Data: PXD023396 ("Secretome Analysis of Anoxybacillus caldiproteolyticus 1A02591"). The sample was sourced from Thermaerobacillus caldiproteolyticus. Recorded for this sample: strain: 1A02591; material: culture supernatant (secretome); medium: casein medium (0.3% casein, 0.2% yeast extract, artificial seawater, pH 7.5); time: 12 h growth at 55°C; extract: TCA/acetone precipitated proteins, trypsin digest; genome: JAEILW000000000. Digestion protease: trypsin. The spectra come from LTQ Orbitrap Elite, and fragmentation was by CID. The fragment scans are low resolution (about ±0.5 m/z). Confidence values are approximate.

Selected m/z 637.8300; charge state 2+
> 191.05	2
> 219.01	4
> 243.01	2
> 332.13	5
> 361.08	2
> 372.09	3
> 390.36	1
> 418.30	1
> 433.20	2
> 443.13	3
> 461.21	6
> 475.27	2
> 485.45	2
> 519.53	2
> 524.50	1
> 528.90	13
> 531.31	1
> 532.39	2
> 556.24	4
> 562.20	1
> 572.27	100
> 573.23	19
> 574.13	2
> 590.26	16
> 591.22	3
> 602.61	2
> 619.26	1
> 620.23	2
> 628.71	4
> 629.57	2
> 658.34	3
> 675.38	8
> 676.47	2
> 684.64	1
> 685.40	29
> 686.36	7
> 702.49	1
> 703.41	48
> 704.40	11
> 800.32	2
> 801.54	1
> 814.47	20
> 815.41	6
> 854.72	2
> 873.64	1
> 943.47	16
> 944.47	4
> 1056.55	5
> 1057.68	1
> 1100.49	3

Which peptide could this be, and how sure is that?
AFLEEIPNWR (very high)

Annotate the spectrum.
475.27 = y3, 572.27 = y4, 685.40 = y5, 814.47 = y6, 943.47 = y7, 1056.55 = y8, 528.90 = y8++, 219.01 = b2, 332.13 = b3, 461.21 = b4, 590.26 = b5, 703.41 = b6, 1100.49 = b9, 443.13 = b4-H2O, 675.38 = a6, 628.71 = p-H2O++, 573.23 = y4 13C, 591.22 = b5 13C, 704.40 = b6 13C, 815.41 = y6 13C, 944.47 = y7 13C, 1057.68 = y8 13C

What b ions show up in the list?
b2, b3, b4, b5, b6 and b9.

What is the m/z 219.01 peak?
Ion b2 is the peak at m/z 219.01: the first 2 residues (AF), charge 1+.

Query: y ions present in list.
y3, y4, y5, y6, y7 and y8.

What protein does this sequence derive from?
Glyoxylase-like metal-dependent hydrolase (Beta-lactamase superfamily II) (HNR31_000099, A0A7V9Z3F3), residues 121 to 130.